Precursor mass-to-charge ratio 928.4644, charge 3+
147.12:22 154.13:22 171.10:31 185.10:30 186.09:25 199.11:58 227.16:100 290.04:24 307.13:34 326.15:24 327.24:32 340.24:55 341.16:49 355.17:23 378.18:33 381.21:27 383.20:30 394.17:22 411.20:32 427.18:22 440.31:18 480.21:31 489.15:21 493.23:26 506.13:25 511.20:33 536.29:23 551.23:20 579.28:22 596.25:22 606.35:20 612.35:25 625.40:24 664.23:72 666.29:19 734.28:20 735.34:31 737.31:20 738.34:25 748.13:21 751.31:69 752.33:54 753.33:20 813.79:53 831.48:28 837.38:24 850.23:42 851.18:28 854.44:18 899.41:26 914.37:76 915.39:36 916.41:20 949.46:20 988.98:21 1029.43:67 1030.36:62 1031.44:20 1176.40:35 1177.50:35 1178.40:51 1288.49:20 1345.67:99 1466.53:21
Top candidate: ILLVGSGPIVIGQAC[+57.0215]EFDYSGTQAC[+57.0215]K (confidence 99%)
Mods: carbamidomethylation on C15 and carbamidomethylation on C25
Chemical formula: C122H195N31O39S2
Monoisotopic mass: 2782.3670 Da
Error: +1.6 ppm
Bond coverage: 13 of 25
From protein: Carbamoyl phosphate synthase large chain (carB, Q110M4)
Residues: 10-35
Species: Trichodesmium erythraeum
Observed mass: 2782.371 Da
Order not fixed by the main ion series: V4-P8, I9-V10, I11-E16, G21-T22
Fragment annotation:
147.12 22 y1
154.13 22 y2²⁺
171.10 31 n/a
185.10 30 n/a
186.09 25 n/a
199.11 58 a2
227.16 100 b2
290.04 24 y2-NH3
307.13 34 y2
326.15 24 n/a
327.24 32 n/a
340.24 55 b3
341.16 49 n/a
355.17 23 n/a
378.18 33 y3
381.21 27 n/a
383.20 30 n/a
394.17 22 n/a
411.20 32 n/a
427.18 22 n/a
440.31 18 n/a
480.21 31 n/a
489.15 21 y4-NH3
493.23 26 n/a
506.13 25 y4
511.20 33 n/a
536.29 23 n/a
551.23 20 n/a
579.28 22 n/a
596.25 22 n/a
606.35 20 n/a
612.35 25 a7
625.40 24 n/a
664.23 72 y6
666.29 19 n/a
734.28 20 y7-NH3
735.34 31 n/a
737.31 20 b8
738.34 25 n/a
748.13 21 n/a
751.31 69 y7
752.33 54 n/a
753.33 20 n/a
813.79 53 n/a
831.48 28 n/a
837.38 24 n/a
850.23 42 n/a
851.18 28 n/a
854.44 18 n/a
899.41 26 n/a
914.37 76 y8
915.39 36 y8 M+1
916.41 20 n/a
949.46 20 b10
988.98 21 n/a
1029.43 67 y9
1030.36 62 n/a
1031.44 20 n/a
1176.40 35 y10
1177.50 35 n/a
1178.40 51 n/a
1288.49 20 y11-NH3
1345.67 99 n/a
1466.53 21 n/a

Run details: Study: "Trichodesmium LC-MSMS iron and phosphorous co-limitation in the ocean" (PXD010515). Sample: Trichodesmium erythraeum IMS101. Sample details: strain: IMS101. Enzyme: trypsin. The spectra were recorded on Orbitrap Fusion. MS2 resolution: low (0.5 m/z tolerance).